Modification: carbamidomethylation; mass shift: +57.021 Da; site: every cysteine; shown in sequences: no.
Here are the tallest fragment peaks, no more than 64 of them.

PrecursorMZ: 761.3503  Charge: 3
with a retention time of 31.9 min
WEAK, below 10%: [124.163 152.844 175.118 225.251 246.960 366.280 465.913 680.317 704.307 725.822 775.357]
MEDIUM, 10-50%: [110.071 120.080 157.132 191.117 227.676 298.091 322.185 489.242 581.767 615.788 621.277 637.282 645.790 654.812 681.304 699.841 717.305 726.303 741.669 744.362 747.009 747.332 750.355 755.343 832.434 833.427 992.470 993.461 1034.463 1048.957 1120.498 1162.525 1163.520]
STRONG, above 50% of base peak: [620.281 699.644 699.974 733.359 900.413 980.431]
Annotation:
175.118: y1
489.242: y4
620.281: y5
733.359: y6
832.434: y7
992.470: y8
1034.463: b8
1162.525: b9
581.767: b9 2+
645.790: b10 2+
725.822: b11 2+
775.357: b12 2+
615.788: y10-H2O 2+
680.317: y11-H2O 2+
717.305: b6-NH3
637.282: b10-NH3 2+
191.117: a2
755.343: parent-H2O 3+
110.071: immonium H
120.080: immonium F
1163.520: b9 isotope
Likeliest peptide: AFQYHSK(carb)EQQCVIMAENR, 35%
Measured neutral mass: 2281.029 Da

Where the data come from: The sample was sourced from Homo sapiens. Sample details: material: colon biopsy tissue; clinical group: severe ulcerative colitis; treatment: none (no infliximab history). The proteins underwent trypsin digestion. Acquisition: HCD on Orbitrap Exploris 480.